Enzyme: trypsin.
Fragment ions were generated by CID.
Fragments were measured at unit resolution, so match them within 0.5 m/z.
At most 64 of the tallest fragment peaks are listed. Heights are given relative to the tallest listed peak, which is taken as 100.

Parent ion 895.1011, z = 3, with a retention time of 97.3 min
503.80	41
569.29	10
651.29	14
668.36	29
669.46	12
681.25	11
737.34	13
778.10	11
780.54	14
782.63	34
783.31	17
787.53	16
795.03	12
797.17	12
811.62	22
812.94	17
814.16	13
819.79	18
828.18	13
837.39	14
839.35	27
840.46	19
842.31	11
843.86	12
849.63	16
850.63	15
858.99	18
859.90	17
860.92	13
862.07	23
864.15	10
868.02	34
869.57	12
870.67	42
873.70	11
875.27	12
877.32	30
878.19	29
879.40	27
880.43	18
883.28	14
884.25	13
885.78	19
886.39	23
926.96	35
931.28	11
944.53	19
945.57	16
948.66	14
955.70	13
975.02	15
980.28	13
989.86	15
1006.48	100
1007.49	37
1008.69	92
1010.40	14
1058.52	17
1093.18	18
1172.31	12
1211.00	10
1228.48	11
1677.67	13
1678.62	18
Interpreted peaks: y8 at 1006.48, y16++ at 1008.69, y14++ at 870.67, y8++ at 503.80, y8 isotope at 1007.49, y15++ at 926.96, b13++ at 782.63, b6 at 668.36, b14++ at 839.35, b8 at 944.53, y6 at 780.54, b6-NH3 at 651.29, b14 at 1677.67, b6 isotope at 669.46, y20++ at 1228.48, y5 at 681.25, b5 at 569.29
What it could be:
* DILNLVYIC[+57.0215]EC[+57.0215]NGLPEVANYWK, very likely, 90%
Molecular formula: C121H183N29O36S2
Precursor mass error: -0.3 ppm
Matched intensity: 42%
Bonds covered: 9 of 21
Measured neutral mass: 2682.281 Da